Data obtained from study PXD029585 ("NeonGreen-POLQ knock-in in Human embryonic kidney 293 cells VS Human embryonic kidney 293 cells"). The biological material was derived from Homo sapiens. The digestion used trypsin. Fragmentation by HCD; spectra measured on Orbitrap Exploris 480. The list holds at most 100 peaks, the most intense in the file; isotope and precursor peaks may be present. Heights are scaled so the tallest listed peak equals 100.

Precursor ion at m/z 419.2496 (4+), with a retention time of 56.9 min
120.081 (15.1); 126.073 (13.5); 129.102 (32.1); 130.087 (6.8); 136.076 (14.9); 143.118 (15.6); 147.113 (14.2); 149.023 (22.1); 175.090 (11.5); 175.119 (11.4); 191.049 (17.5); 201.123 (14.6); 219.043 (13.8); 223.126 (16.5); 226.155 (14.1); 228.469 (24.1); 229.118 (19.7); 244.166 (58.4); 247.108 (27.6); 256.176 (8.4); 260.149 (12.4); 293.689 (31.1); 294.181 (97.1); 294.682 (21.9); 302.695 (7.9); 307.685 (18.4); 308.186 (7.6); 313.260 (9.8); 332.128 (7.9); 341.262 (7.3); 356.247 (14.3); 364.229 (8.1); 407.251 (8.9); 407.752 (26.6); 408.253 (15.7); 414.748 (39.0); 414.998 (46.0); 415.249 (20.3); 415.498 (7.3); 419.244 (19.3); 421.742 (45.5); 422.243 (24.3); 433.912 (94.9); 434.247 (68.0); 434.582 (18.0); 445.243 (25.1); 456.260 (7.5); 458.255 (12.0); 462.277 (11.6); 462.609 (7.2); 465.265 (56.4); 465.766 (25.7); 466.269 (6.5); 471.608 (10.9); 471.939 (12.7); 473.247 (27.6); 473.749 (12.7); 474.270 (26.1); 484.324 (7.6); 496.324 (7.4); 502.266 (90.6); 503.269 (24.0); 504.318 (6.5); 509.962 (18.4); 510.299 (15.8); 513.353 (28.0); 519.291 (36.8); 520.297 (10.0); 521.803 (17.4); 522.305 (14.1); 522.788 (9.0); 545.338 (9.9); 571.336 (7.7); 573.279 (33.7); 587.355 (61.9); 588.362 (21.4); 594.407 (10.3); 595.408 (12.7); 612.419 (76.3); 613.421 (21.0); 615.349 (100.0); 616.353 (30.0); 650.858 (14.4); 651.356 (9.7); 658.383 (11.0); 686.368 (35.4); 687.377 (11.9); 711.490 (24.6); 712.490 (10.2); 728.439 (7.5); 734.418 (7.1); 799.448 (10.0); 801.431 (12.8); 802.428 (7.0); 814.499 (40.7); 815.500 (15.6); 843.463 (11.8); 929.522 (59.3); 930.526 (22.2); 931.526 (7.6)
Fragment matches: y1 at 147.113; y2 at 244.166; y4 at 513.353; y5 at 612.419; y6 at 711.490; y6 2+ at 356.247; y7 at 814.499; y7 2+ at 407.752; y8 at 929.522; y8 2+ at 465.265; y9 2+ at 521.803; b4 at 519.291; b4 2+ at 260.149; b13 3+ at 509.962; y1-H2O at 129.102; y1-NH3 at 130.087; y2-H2O at 226.155; y4-NH3 at 496.324; y8-H2O 2+ at 456.260; b3-NH3 at 445.243; b3-NH3 2+ at 223.126; b4-NH3 at 502.266; b5-NH3 at 615.349; b5-H2O 2+ at 307.685; b6-NH3 at 728.439; b6-H2O 2+ at 364.229; b7-NH3 at 843.463; b7-H2O 2+ at 421.742; b8-H2O 2+ at 473.247; b11-NH3 2+ at 650.858; precursor-H2O 4+ at 414.748; precursor-NH3 4+ at 414.998; internal DC-CO at 191.049; internal ID-CO at 201.123; internal DC at 219.043; internal ID at 229.118; internal VR at 256.176; internal IDC at 332.128; internal CVVR at 458.255; internal YK(me3)GI at 504.318; immonium Y at 136.076; b5-H2O 2+ iso1 at 308.186; y7 2+ iso1 at 408.253; precursor-NH3 4+ iso1 at 415.249; precursor-NH3 4+ iso2 at 415.498; b7-H2O 2+ iso1 at 422.243; y8 2+ iso1 at 465.766; y8 2+ iso2 at 466.269; b8-H2O 2+ iso1 at 473.749; b4-NH3 iso1 at 503.269; b13 3+ iso1 at 510.299; b4 iso1 at 520.297; y9 2+ iso1 at 522.305; y5 iso1 at 613.421; b5-NH3 iso1 at 616.353; b11-NH3 2+ iso1 at 651.356; y6 iso1 at 712.490; y7 iso1 at 815.500; y8 iso1 at 930.526; y8 iso2 at 931.526
Best match: QYK(me3)GIIDCVVRIPK
Reliability: highly likely, 85%
Formula: C77H132N20O19S | Monoisotopic mass: 1672.9698 Da | Intensity explained: 62% | Backbone bonds with an ion: 9 of 13 | Neutral mass: 1672.969 Da | Order not fixed by the main ion series: Q1-G4, R11-I12